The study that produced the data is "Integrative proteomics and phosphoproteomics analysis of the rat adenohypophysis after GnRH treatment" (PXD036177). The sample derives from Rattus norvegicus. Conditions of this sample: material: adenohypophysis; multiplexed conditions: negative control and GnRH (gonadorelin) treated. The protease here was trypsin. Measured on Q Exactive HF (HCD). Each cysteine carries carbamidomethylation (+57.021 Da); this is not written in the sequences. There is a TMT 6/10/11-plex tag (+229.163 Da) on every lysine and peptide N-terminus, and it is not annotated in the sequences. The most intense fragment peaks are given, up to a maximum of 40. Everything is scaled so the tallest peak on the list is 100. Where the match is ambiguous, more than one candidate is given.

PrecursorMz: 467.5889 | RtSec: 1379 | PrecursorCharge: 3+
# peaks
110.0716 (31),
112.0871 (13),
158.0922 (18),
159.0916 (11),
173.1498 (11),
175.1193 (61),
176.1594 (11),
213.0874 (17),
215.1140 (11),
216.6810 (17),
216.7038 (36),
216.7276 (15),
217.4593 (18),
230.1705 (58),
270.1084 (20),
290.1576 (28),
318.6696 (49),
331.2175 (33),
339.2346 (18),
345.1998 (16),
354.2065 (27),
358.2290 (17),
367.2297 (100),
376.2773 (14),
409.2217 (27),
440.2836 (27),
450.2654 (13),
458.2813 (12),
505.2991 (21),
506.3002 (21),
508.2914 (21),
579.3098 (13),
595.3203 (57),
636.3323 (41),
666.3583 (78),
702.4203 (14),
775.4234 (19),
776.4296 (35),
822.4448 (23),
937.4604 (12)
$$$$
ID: HPDGVASVSFR
How sure: 0.99
Modifications: only the fixed ones; Formula: C59[13C]4H98N17[15N]O18; Theoretical neutral mass: 1399.7411 Da; Precursor error: +2.7 ppm; Share of listed intensity explained: 62%; Source protein: 17S U2 SnRNP complex component HTATSF1 (Htatsf1, A6KSQ2); Taxon: Rattus norvegicus
Peak labels: 110.0716 is H immonium, 112.0871 is R-NH3 immonium, 158.0922 is y1-NH3, 175.1193 is y1, 213.0874 is int PD, 230.1705 is cleaved tag, 270.1084 is int PDG, 290.1576 is b3^2+, 318.6696 is b4^2+, 339.2346 is a1, 367.2297 is b1, 409.2217 is y3, 508.2914 is y4, 579.3098 is b3, 595.3203 is y5, 636.3323 is b4, 666.3583 is y6, 822.4448 is y8